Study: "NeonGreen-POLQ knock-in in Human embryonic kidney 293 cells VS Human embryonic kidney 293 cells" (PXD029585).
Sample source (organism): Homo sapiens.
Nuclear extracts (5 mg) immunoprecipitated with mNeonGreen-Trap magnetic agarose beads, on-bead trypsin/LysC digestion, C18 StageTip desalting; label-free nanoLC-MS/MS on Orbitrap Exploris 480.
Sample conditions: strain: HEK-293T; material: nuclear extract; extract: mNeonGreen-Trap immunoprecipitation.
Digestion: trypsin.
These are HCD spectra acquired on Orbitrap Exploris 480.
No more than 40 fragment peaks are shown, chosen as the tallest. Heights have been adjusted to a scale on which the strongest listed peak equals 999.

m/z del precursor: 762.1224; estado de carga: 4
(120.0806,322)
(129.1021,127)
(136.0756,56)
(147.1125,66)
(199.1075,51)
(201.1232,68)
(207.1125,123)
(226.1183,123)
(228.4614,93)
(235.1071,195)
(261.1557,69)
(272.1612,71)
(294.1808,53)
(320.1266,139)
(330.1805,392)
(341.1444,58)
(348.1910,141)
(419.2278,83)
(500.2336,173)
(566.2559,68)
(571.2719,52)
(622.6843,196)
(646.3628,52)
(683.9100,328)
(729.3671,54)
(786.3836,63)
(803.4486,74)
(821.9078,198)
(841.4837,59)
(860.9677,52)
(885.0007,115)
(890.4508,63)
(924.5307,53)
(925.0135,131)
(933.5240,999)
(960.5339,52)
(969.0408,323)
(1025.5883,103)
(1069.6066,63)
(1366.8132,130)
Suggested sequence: TPAQLAGHMQTHLGGAAPPVPGDAPQPQPTC
Estimated confidence: 0.60
Neutral mass: 3044.460 Da
Fragment matches:
320.1266 → y_3
199.1075 → b_2
786.3836 → b_16++
821.9078 → b_17++